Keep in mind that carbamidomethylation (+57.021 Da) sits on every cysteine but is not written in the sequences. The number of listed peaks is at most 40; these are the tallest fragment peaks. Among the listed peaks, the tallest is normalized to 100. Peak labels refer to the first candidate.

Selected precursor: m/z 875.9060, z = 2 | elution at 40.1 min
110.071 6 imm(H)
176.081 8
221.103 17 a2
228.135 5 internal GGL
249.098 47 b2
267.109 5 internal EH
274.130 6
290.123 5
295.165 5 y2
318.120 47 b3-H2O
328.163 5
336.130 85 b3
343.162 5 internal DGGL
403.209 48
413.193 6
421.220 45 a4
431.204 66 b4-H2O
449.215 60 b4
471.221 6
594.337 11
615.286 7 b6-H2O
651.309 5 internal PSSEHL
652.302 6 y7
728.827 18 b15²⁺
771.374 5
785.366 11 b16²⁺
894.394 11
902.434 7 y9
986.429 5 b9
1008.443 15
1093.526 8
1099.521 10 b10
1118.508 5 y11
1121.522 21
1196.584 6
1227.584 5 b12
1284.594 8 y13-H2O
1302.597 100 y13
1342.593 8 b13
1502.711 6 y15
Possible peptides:
1. [Gln->pyro-Glu]-QHSLPSSEHLGADGGLY 99%
Calculated monoisotopic mass: 1749.7958 Da; Precursor error: +0.9 ppm; Matched intensity: 79%; Protein match: NCK-interacting protein with SH3 domain (NCKIPSD, Q9NZQ3); Taxon: Homo sapiens; Observed mass: 1749.797 Da

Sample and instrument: The sample originates from Homo sapiens. MS2 fragmentation method: HCD.